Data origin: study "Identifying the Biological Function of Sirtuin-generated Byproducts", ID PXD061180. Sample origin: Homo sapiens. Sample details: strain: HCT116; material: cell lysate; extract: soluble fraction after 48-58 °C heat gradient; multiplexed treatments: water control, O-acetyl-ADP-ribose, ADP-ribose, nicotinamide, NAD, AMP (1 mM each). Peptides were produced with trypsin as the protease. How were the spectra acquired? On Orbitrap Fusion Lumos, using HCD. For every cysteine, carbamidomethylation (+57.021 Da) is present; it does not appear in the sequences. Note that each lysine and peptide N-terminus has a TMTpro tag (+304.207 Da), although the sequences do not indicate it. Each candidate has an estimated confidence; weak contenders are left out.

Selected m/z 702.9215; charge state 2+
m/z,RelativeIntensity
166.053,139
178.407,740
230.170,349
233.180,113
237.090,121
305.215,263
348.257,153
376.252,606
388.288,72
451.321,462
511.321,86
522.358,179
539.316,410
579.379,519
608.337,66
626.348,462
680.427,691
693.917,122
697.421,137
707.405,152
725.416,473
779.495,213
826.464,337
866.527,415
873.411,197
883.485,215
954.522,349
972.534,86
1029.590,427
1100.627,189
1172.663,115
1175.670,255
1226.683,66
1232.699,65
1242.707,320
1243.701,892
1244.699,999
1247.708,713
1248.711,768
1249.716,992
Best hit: AYSVTGAK [99%]
PTMs: only the fixed ones
Molecular formula: C51[13C]14H107N11[15N]4O18
Mass error: +1.1 ppm
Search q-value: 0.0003
From protein: Calpain-1 catalytic subunit (CAPN1, P07384)
Location: 273-280
Protein's organism: Homo sapiens
Peptide ends: one end was not made by the enzyme
Peak labels: intact tag 305.215; a_1 348.257; b_1 376.252; y_1 451.321; a_2 511.321; y_2 522.358; b_2 539.316; y_3 579.379; b_3-H2O 608.337; b_3 626.348; y_4 680.427; prec-H2O²⁺ 693.917; a_4 697.421; b_4-H2O 707.405; b_4 725.416; y_5 779.495; b_5 826.464; y_6 866.527; b_6 883.485; b_7 954.522; y_7 1029.590